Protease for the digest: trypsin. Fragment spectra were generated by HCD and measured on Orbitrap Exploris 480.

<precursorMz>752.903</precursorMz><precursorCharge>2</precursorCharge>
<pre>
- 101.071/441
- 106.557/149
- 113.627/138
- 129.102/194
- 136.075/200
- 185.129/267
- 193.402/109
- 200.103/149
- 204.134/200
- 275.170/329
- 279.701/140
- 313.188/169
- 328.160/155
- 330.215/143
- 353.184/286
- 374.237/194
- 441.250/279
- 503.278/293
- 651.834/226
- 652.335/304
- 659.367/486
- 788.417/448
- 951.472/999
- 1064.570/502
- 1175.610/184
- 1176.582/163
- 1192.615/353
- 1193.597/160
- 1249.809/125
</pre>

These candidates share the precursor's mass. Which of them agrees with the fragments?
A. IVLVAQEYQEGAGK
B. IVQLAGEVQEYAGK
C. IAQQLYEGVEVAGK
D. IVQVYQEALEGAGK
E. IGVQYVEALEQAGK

Candidate C: IAQQLYEGVEVAGK.

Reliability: firm
Fragment ions: Q immonium at 101.071, y1-H2O+ at 129.102, Y immonium at 136.075, b2+ at 185.129, internal AQ at 200.103, y2+ at 204.134, y3+ at 275.170, b3+ at 313.188, internal AQQ at 328.160, y4+ at 374.237, b4+ at 441.250, y5+ at 503.278, y12-H2O++ at 651.834, y12-NH3++ at 652.335, y7+ at 659.367, y8+ at 788.417, y9+ at 951.472, y10+ at 1064.570, y11-NH3+ at 1175.610, y11+ at 1192.615